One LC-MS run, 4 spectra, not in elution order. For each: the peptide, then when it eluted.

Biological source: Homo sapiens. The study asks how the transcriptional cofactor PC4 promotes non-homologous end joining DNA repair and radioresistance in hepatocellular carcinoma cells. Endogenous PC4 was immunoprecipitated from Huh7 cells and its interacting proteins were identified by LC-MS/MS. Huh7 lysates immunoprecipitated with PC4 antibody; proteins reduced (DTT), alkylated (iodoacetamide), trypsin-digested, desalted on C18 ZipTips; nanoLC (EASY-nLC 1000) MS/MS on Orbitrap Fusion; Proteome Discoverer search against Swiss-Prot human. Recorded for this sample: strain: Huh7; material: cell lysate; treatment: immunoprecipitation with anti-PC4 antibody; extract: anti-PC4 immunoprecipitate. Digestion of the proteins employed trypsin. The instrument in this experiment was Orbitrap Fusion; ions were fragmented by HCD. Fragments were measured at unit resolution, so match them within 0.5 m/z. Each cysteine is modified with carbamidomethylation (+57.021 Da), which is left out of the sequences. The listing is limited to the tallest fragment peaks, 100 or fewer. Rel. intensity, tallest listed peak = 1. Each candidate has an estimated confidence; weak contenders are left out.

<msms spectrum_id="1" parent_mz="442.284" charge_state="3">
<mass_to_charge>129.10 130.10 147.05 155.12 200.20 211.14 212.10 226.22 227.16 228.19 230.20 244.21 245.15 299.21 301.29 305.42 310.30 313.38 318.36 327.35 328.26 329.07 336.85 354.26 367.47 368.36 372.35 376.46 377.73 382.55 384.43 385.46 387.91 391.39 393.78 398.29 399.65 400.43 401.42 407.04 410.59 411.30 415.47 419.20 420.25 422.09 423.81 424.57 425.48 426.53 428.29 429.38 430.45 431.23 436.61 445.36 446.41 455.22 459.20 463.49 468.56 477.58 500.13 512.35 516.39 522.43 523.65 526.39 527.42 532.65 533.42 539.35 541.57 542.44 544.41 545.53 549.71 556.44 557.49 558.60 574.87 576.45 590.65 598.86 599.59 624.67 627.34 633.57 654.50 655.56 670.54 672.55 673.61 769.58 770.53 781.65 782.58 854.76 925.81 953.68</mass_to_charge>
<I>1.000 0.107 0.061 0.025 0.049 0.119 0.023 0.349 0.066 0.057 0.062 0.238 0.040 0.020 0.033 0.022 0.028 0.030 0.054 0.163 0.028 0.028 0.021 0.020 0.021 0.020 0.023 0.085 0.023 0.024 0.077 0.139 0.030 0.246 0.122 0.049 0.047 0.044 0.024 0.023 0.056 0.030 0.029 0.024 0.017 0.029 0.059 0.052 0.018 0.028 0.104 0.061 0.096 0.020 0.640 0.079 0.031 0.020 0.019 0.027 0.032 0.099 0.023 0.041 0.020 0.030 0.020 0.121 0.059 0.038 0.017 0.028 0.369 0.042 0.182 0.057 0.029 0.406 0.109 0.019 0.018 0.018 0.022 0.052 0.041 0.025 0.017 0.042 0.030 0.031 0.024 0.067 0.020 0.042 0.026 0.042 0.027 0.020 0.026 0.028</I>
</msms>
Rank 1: ARVTKPKTAKPK (confident, 99%)
Fragment ions: 129.10 (y1-H2O), 200.20 (a2), 211.14 (b2-NH3), 226.22 (y2-H2O), 244.21 (y2), 310.30 (b3-NH3), 327.35 (b3 or b6++), 372.35 (y3), 376.46 (y7-H2O++), 385.46 (y7++), 391.39 (b7++), 393.78 (b11+++), 411.30 (b4-NH3), 428.29 (b4), 436.61 (precursor-H2O+++), 477.58 (b9++), 526.39 (y5-H2O), 539.35 (b5-NH3), 541.57 (b10++), 544.41 (y5), 545.53 (y5 13C), 556.44 (b5), 557.49 (b5 13C), 672.55 (y6), 673.61 (y6 13C), 769.58 (y7), 770.53 (y7 13C), 781.65 (b7), 782.58 (b7 13C), 953.68 (b9)
tR = 6.1 min

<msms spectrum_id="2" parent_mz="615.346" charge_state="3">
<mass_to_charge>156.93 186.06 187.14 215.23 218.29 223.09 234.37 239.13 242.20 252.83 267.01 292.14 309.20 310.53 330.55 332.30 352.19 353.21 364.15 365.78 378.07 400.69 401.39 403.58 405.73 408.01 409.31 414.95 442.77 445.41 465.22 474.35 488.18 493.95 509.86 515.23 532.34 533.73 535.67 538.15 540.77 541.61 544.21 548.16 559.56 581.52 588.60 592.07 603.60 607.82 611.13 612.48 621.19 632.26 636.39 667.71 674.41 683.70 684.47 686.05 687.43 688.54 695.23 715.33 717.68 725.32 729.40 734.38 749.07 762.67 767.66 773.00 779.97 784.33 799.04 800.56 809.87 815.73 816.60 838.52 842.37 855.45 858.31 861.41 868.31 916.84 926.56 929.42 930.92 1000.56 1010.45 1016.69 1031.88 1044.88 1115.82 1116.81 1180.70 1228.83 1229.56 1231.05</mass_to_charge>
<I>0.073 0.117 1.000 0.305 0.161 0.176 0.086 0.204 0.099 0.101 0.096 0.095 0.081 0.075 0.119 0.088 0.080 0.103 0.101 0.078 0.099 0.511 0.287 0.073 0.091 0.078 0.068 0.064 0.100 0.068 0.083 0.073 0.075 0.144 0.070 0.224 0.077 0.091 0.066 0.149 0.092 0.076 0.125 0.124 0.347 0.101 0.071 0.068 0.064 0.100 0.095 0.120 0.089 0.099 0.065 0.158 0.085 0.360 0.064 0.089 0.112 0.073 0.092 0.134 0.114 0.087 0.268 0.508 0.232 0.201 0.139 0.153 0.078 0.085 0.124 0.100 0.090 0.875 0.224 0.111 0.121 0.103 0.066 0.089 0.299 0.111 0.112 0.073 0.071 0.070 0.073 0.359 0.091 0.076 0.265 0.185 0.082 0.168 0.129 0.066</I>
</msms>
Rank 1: TLYTHIVTDIKNINAK (confident, 99%)
Fragment ions: 187.14 (a2), 215.23 (b2), 218.29 (y2), 332.30 (y3), 414.95 (b7++), 445.41 (y4), 559.56 (y5), 683.70 (y12++), 687.43 (y6), 729.40 (b6), 734.38 (y13++), 800.56 (y7), 815.73 (y14++), 1016.69 (y9), 1115.82 (y10), 1116.81 (y10 13C), 1228.83 (y11)
tR = 79.4 min

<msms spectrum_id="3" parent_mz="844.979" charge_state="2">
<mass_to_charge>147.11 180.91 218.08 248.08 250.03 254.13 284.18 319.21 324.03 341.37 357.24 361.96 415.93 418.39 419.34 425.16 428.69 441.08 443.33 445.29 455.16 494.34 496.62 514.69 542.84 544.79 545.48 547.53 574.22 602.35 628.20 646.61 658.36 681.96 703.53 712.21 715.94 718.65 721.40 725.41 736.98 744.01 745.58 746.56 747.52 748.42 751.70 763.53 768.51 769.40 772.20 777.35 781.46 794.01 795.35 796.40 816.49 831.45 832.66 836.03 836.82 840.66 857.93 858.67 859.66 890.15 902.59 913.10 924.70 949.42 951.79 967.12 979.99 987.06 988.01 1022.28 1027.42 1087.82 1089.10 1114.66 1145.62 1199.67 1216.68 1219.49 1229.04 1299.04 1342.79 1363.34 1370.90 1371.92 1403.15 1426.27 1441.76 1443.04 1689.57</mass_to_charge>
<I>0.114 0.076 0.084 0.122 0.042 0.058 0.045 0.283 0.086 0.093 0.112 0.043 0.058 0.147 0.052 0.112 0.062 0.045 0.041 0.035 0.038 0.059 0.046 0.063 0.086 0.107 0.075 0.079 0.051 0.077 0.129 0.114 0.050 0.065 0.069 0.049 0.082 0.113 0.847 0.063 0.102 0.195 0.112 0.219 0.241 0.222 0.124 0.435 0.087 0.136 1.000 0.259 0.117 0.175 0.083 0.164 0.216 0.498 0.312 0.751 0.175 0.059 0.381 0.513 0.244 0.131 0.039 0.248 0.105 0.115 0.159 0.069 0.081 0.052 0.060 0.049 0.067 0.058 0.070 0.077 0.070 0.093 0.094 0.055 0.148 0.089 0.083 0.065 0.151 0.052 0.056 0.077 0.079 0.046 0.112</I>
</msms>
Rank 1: KASSVETKPGASKVATK (confident, 99%)
Fragment ions: 147.11 (y1), 248.08 (y2), 319.21 (y3), 357.24 (b4-NH3), 418.39 (y4), 419.34 (y4 13C), 445.29 (a5), 544.79 (y11++), 602.35 (b6), 703.53 (b7), 721.40 (b15++), 745.58 (y15++), 772.20 (b16++ or y16-H2O++), 831.45 (b8), 836.03 (precursor-H2O++), 840.66 (y9-H2O), 858.67 (y9), 859.66 (y9 13C), 1087.82 (y11), 1199.67 (y12-NH3), 1216.68 (y12), 1370.90 (b14), 1371.92 (b14 13C), 1441.76 (b15)
tR = 7.9 min

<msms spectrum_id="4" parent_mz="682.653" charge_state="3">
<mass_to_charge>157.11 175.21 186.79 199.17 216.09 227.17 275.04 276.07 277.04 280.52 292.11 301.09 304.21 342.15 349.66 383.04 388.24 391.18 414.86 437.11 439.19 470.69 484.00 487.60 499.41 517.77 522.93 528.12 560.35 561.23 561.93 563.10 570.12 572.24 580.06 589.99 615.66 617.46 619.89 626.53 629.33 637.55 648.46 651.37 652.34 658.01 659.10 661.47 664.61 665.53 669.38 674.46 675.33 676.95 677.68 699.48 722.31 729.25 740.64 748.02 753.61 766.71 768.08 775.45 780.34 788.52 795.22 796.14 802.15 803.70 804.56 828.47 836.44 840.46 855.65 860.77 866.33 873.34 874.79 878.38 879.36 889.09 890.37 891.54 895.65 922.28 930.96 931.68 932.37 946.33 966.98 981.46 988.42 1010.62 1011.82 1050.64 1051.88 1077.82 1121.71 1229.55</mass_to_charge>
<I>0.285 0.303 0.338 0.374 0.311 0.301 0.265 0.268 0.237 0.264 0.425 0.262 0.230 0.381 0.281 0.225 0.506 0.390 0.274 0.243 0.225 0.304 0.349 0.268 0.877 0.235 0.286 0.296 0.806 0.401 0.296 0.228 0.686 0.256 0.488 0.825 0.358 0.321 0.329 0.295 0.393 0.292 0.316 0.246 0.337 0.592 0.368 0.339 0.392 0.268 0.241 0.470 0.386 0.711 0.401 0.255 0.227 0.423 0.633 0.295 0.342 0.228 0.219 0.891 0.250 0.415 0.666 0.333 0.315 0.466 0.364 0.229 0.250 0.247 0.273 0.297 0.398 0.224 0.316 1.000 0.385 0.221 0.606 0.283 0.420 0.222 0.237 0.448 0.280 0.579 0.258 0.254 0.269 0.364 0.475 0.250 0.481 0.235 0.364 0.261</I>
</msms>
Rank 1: YKFENWGACDGGTGTKVR (confident, 99%)
Fragment ions: 157.11 (y1-H2O), 175.21 (y1), 275.04 (b2-NH3), 292.11 (b2), 439.19 (b3), 560.35 (y5), 589.99 (y12++), 661.47 (y6), 664.61 (b11++), 676.95 (precursor-H2O+++), 775.45 (y8), 890.37 (y9), 891.54 (y9 13C), 1050.64 (y10), 1121.71 (y11)
tR = 51.4 min